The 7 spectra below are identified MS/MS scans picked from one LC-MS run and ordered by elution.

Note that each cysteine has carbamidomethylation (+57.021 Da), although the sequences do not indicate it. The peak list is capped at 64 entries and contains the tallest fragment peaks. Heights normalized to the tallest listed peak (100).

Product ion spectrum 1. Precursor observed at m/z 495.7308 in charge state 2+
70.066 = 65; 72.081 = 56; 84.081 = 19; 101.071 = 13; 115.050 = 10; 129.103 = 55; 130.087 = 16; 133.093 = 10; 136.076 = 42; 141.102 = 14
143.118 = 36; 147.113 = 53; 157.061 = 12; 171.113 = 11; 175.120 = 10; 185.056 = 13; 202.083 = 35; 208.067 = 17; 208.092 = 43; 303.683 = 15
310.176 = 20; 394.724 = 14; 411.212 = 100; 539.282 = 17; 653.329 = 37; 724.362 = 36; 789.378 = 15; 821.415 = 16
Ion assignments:
| m/z | ion |
|---|---|
| 129.103 | y1-H2O |
| 147.113 | y1 |
| 136.076 | immonium Y |
| 202.083 | b2 |
| 310.176 | y2 |
| 84.081 | immonium K-NH3 |
| 539.282 | y4 |
| 130.087 | y1-NH3 |
| 789.378 | y6 |
| 101.071 | immonium Q |
| 185.056 | b2-NH3 |
Plausible peptides:
#1 SNSYQTYK (very strong, 98%)
PTMs: none; Bonds covered: 4 of 7; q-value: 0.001; Observed mass: 989.447 Da

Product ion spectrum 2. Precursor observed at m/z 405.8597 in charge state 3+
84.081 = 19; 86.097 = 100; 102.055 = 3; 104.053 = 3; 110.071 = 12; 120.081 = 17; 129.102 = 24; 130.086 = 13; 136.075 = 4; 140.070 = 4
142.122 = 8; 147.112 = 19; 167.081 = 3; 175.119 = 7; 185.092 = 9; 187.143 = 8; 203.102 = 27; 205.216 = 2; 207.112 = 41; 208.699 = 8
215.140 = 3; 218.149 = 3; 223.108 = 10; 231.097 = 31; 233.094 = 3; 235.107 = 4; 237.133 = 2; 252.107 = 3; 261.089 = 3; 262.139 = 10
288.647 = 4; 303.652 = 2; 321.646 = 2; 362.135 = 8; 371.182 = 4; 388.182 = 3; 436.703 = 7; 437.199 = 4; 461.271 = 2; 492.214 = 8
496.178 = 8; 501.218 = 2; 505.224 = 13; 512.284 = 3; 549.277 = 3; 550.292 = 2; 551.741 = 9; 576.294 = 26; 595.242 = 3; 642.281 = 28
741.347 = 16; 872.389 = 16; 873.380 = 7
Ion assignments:
| m/z | ion |
|---|---|
| 86.097 | immonium L/I |
| 231.097 | internal-TE |
| 642.281 | y5 |
| 203.102 | internal-TE-CO |
| 129.102 | y1-H2O |
| 84.081 | immonium K-NH3 |
| 147.112 | y1 |
| 741.347 | y6 |
| 872.389 | y7 |
| 505.224 | y4 |
| 130.086 | y1-NH3 |
| 110.071 | immonium H |
| 262.139 | y2 |
| 551.741 | y9 2+ |
| 362.135 | internal-TEM |
| 187.143 | a2 |
| 496.178 | internal-HNED |
| 492.214 | y8-H2O 2+ |
| 436.703 | y7 2+ |
| 371.182 | y6 2+ |
| 102.055 | immonium E |
| 233.094 | internal-EM-CO |
| 261.089 | internal-EM |
| 252.107 | internal-HN |
| 104.053 | immonium M |
| 215.140 | b2 |
| 321.646 | y5 2+ |
| 501.218 | y8 2+ |
| 237.133 | internal-VH |
Plausible peptides:
#1 ITEMVHNEDK (very strong, 99%)
PTMs: none; Bonds covered: 8 of 9; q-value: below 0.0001; Observed mass: 1214.557 Da

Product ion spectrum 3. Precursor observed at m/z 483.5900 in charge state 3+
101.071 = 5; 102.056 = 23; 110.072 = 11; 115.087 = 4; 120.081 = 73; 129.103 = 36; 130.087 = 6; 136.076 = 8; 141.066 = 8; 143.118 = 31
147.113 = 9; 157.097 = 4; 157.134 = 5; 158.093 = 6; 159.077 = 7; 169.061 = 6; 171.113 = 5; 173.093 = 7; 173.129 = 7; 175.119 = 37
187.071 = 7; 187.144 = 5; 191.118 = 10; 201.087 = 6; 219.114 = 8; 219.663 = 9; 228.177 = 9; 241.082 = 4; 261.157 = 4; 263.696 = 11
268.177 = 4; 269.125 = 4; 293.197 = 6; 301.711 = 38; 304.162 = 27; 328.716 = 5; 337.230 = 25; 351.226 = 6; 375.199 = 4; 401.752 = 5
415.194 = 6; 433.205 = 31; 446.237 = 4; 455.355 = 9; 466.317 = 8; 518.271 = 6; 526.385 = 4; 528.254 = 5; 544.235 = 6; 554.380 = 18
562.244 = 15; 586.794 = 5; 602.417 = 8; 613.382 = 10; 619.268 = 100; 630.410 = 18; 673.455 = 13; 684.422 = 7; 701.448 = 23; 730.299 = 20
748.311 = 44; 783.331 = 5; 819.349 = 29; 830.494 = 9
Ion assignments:
| m/z | ion |
|---|---|
| 619.268 | y5 |
| 120.081 | immonium F |
| 748.311 | y6 |
| 175.119 | y1 |
| 433.205 | y3 |
| 819.349 | y7 |
| 304.162 | y2 |
| 701.448 | b6 |
| 102.056 | immonium E |
| 730.299 | y6-H2O |
| 630.410 | b5 |
| 562.244 | y4 |
| 673.455 | a6 |
| 191.118 | internal-FA-CO |
| 613.382 | b5-NH3 |
| 830.494 | b7 |
| 602.417 | a5 |
| 466.317 | b4-NH3 |
| 219.114 | internal-FA |
| 187.071 | internal-EG |
| 684.422 | b6-NH3 |
| 159.077 | internal-EG-CO |
| 173.093 | internal-AE-CO |
| 415.194 | y3-H2O |
| 351.226 | b6 2+ |
| 544.235 | y4-H2O |
| 201.087 | internal-AE |
| 169.061 | internal-EG-H2O |
| 158.093 | y1-NH3 |
| 268.177 | b2-NH3 |
Plausible peptides:
#1 KRVVFAEGEEER (very strong, 99%)
PTMs: none; Bonds covered: 7 of 11; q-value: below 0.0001; Observed mass: 1447.748 Da

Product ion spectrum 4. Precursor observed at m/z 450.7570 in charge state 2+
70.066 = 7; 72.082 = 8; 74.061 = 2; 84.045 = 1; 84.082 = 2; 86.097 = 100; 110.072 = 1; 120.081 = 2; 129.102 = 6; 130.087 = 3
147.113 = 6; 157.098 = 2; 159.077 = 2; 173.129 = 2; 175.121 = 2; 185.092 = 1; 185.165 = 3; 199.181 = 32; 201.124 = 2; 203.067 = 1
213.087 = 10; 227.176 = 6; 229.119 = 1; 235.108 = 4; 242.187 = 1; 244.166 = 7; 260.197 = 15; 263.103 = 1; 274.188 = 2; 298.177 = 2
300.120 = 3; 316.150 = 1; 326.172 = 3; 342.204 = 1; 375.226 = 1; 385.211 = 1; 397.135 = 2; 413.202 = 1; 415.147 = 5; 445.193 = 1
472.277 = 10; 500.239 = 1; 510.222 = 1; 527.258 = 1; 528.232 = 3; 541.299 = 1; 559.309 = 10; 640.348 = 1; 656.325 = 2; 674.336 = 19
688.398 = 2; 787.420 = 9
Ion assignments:
| m/z | ion |
|---|---|
| 86.097 | immonium L/I |
| 199.181 | a2 |
| 674.336 | y6 |
| 260.197 | y2 |
| 559.309 | y5 |
| 213.087 | internal-PD |
| 472.277 | y4 |
| 787.420 | y7 |
| 70.066 | immonium P |
| 129.102 | y1-H2O |
| 227.176 | b2 |
| 147.113 | y1 |
| 415.147 | internal-DSPD |
| 130.087 | y1-NH3 |
| 326.172 | internal-PDI |
| 300.120 | internal-DSP |
| 201.124 | internal-LD-CO |
| 84.082 | immonium K-NH3 |
| 656.325 | y6-H2O |
| 157.098 | internal-SP-CO |
| 385.211 | y7-H2O 2+ |
| 342.204 | b3 |
| 413.202 | internal-LDSP |
| 185.092 | internal-SP |
| 375.226 | y3 |
| 229.119 | internal-LD |
| 203.067 | internal-DS |
| 242.187 | y2-H2O |
| 316.150 | internal-LDS |
| 541.299 | y5-H2O |
Plausible peptides:
#1 LLDSPDIK (very strong, 99%)
PTMs: none; Bonds covered: 7 of 7; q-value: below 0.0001; Observed mass: 899.499 Da

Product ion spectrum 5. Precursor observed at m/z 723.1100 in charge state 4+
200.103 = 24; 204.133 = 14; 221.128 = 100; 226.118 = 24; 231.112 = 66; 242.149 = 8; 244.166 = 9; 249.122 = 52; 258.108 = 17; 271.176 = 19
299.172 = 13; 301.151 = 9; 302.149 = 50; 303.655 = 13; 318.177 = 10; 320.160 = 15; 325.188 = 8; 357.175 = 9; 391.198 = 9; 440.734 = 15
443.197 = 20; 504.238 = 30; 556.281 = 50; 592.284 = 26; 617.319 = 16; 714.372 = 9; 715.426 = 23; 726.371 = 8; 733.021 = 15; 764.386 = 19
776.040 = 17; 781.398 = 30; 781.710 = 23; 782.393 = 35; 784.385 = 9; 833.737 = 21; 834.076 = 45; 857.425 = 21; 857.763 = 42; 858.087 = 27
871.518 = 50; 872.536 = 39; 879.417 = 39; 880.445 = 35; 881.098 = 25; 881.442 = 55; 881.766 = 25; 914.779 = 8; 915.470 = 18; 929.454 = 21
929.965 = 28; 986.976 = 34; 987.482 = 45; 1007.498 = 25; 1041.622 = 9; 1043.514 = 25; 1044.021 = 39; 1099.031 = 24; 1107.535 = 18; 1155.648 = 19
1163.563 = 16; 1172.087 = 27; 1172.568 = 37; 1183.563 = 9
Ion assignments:
| m/z | ion |
|---|---|
| 221.128 | a2 |
| 231.112 | b2-H2O |
| 249.122 | b2 |
| 302.149 | b3-H2O |
| 987.482 | y17 2+ isotope |
| 834.076 | y22 3+ isotope |
| 857.763 | y23 3+ isotope |
| 879.417 | y8 |
| 1044.021 | y18 2+ isotope |
| 986.976 | y17 2+ |
| 504.238 | y5 |
| 858.087 | b23 3+ |
| 1172.087 | y20 2+ |
| 1007.498 | y9 |
| 881.098 | y24 3+ |
| 1043.514 | y18 2+ |
| 200.103 | internal-AAG |
| 1099.031 | y19-NH3 2+ |
| 781.710 | y20 3+ |
| 833.737 | y22 3+ |
| 929.454 | y16 2+ |
| 857.425 | y23 3+ |
| 764.386 | y7 |
| 1107.535 | y19 2+ |
| 258.108 | internal-EQ |
| 617.319 | y6 |
| 1163.563 | y20-NH3 2+ |
| 320.160 | b3 |
| 204.133 | y2 |
| 299.172 | internal-AAGV |
| 318.177 | y3 |
| 357.175 | internal-VEQ |
| 391.198 | b4 |
| 301.151 | y3-NH3 |
| 726.371 | y13 2+ |
| 914.779 | y25 3+ |
| 242.149 | internal-QI |
Plausible peptides:
#1 FTAAGVEQIDYKDTETLKDFIGENGK (very strong, 99%)
PTMs: none; Bonds covered: 17 of 25; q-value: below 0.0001; Observed mass: 2888.411 Da
Looks chimeric with: GRNDIPQVMNGLGVAIVSTPK/3 at m/z 722.73, with y2 244.166, b4 443.197, b5 556.281, y7 715.426, y9 871.518, y11 1041.622

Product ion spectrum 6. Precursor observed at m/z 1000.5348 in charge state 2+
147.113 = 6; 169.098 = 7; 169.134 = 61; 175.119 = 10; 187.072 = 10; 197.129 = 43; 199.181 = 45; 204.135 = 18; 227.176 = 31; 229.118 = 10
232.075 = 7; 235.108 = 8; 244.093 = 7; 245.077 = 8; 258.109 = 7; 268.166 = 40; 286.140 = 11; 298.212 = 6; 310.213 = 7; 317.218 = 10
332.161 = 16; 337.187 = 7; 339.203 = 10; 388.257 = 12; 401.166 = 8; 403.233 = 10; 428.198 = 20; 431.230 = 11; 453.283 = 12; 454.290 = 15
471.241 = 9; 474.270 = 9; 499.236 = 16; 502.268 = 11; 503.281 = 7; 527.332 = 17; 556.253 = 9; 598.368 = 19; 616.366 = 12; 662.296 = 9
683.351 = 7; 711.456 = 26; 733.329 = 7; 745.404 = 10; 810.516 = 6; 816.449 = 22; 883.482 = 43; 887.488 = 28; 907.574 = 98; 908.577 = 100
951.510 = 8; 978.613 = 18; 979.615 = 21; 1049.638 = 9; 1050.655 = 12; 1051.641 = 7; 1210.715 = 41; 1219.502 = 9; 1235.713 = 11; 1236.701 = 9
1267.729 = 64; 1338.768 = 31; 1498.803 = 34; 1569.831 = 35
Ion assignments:
| m/z | ion |
|---|---|
| 1267.729 | y13 |
| 883.482 | y18 2+ |
| 1210.715 | y12 |
| 268.166 | internal-APV |
| 1569.831 | y16 |
| 1498.803 | y15 |
| 1338.768 | y14 |
| 887.488 | y9 |
| 816.449 | y8 |
| 428.198 | internal-PVAC |
| 204.135 | y2 |
| 499.236 | internal-PVACA |
| 332.161 | b3 |
| 388.257 | y4 |
| 616.366 | y6 |
| 502.268 | b5 |
| 431.230 | b4 |
| 403.233 | a4 |
| 745.404 | y7 |
| 317.218 | y3 |
| 339.203 | internal-APVA |
| 662.296 | b6 |
| 474.270 | a5 |
| 556.253 | internal-PVACAG |
| 235.108 | b2 |
| 503.281 | y5 |
| 733.329 | b7 |
| 147.113 | y1 |
| 298.212 | internal-LLA |
Plausible peptides:
#1 YAPVACAGPLLAAELDALGK (very strong, 99%)
PTMs: only the fixed ones; Bonds covered: 16 of 19; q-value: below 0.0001; Observed mass: 1999.055 Da

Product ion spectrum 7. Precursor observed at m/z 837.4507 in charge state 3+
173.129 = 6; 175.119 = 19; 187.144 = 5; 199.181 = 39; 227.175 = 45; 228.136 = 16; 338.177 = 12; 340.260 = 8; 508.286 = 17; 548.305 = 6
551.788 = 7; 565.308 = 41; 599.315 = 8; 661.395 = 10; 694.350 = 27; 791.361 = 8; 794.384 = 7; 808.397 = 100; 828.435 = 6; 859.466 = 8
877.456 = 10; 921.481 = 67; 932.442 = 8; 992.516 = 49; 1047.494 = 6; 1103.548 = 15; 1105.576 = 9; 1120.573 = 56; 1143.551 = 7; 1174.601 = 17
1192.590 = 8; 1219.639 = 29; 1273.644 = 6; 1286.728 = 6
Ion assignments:
| m/z | ion |
|---|---|
| 808.397 | y7 |
| 921.481 | y8 |
| 1120.573 | y10 |
| 992.516 | y9 |
| 227.175 | b2 |
| 565.308 | y5 |
| 199.181 | a2 |
| 1219.639 | y11 |
| 694.350 | y6 |
| 175.119 | y1 |
| 508.286 | y4 |
| 1174.601 | b11-H2O |
| 228.136 | internal-VQ |
| 1103.548 | y10-NH3 |
| 338.177 | y2 |
| 877.456 | b8 |
| 661.395 | b6 |
| 1105.576 | b10 |
| 340.260 | b3 |
| 1192.590 | b11 |
| 791.361 | y7-NH3 |
| 859.466 | b8-H2O |
| 551.788 | y10-H2O 2+ |
Plausible peptides:
#1 ILLTGYSEIDSVVQAINEGGIYR (very strong, 99%)
PTMs: none; Bonds covered: 16 of 22; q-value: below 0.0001; Observed mass: 2509.330 Da

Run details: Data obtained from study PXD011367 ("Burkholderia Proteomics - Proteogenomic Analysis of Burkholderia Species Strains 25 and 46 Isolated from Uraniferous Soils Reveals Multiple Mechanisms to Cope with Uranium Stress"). Organism: Burkholderia sp. H5.7(2011). Cell pellets lysed in SDS buffer with freeze-thaw and bead beating; SDS-PAGE lanes cut into four sections, in-gel trypsin digestion; nanoLC C18 60 min gradient, Q Exactive HF data-dependent MS/MS; three technical replicates. Sample details: strain: SRS-46; genome: SAMN08567954; material: cells; treatment: untreated (no uranium); dose: 0 µM uranium; time: 1 day; medium: 4 M medium with 0.04% yeast extract. Digestion protease: trypsin.